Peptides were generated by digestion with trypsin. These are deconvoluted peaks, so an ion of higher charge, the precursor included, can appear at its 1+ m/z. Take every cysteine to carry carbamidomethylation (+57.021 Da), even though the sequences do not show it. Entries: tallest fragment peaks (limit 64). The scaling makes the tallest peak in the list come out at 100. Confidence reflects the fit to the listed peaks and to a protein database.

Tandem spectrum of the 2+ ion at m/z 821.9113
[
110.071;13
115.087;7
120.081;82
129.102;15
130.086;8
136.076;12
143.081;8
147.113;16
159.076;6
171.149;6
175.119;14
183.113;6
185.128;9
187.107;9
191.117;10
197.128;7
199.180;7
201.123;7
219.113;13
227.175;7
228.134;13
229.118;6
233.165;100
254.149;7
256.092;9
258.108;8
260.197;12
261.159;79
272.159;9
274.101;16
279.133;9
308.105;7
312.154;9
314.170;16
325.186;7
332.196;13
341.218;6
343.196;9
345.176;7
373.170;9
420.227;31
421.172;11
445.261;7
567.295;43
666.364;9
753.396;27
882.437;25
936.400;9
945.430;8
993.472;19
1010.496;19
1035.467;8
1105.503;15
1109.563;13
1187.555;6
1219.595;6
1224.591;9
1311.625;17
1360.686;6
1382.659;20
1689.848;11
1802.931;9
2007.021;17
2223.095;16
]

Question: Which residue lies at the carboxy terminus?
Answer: The residue is lysine (K).

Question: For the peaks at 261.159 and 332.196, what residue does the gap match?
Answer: The gap equals 71.037 and corresponds to alanine (A), which has a residue mass of 71.037.

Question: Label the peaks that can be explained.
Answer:
120.081	Imm-F
129.102	y(1)-H2O
130.086	y(1)-NH3
147.113	y(1)
159.076	internal AS
187.107	internal SV
191.117	internal FA-CO
219.113	internal FA
228.134	internal VQ
233.165	a(2)
256.092	internal ASD-H2O
258.108	internal QE
260.197	y(2)
261.159	b(2)
274.101	internal ASD
308.105	internal FC
332.196	b(3)
373.170	internal ASDV
420.227	y(3)
421.172	internal FASD
567.295	y(4)
666.364	y(5)
753.396	y(6)
882.437	y(7)
993.472	y(8)-NH3
1010.496	y(8)
1109.563	y(9)
1224.591	y(10)
1311.625	y(11)
1382.659	y(12)

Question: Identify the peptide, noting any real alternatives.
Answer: IFASDVQESVFCLK, secure, 99%

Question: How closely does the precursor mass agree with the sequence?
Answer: The m/z calculates to 821.9109, so the error is +0.5 ppm.

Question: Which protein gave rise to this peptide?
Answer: Splicing factor 3B subunit 3 (LOC118272436, A0A2H1W0W3, Spodoptera frugiperda), residues 1001 to 1014 (not unique: other genes encoding it, 1).

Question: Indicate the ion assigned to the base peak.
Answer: The signal at m/z 233.165 is annotated a(2): the first 2 residues (IF), charge 1+, minus CO.